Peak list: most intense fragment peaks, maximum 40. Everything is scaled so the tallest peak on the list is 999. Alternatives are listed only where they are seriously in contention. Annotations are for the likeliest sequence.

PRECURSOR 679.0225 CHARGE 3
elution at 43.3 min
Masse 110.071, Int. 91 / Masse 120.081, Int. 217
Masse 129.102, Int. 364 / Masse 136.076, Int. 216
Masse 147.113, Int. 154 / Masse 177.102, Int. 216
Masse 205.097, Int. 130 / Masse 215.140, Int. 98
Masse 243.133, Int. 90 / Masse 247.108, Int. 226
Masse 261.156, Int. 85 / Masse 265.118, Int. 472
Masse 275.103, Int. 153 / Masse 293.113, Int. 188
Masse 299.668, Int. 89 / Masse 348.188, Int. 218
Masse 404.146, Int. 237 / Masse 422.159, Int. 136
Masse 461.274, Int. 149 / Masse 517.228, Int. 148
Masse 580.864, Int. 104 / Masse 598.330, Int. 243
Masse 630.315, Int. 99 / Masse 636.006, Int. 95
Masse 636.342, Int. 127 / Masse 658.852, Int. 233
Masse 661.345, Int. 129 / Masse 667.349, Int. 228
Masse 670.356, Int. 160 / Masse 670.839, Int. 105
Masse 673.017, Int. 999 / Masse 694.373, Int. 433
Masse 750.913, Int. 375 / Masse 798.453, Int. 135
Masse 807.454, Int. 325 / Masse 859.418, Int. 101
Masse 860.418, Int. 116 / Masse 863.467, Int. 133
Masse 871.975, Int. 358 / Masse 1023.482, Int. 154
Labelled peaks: [(147.113, "y(1) +K"), (261.156, "y(2) +N"), (348.188, "y(3) +S"), (461.274, "y(4) +I"), (598.330, "y(5) +H"), (299.668, "y(5)++"), (798.453, "y(7) +SL"), (658.852, "y(11)++"), (694.373, "y(12)++ +A"), (750.913, "y(13)++ +L"), (807.454, "y(14)++ +L"), (871.975, "y(15)++ +E"), (636.006, "y(16)+++ +Y"), (293.113, "b(2) +EY"), (422.159, "b(3) +E"), (129.102, "y(1)-H2O"), (863.467, "y(15)-NH3++"), (275.103, "b(2)-H2O"), (404.146, "b(3)-H2O"), (517.228, "b(4)-H2O"), (630.315, "b(5)-H2O"), (265.118, "a(2)"), (673.017, "precursor-H2O+++"), (215.140, "int. EL-CO"), (243.133, "int. EL"), (110.071, "imm H"), (120.081, "imm F"), (136.076, "imm Y"), (636.342, "y(16)+++ isotope")]
First choice: EYELLAKEFNSLHISNK (firm)
Precursor mass error: +1.7 ppm | Measured neutral mass: 2034.046 Da | Order not shown by the fragments: K7-N10, S11-L12

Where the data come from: The sample: run type: standard. Method used for fragmentation: HCD. No biological sample was used; the peptides were synthesised.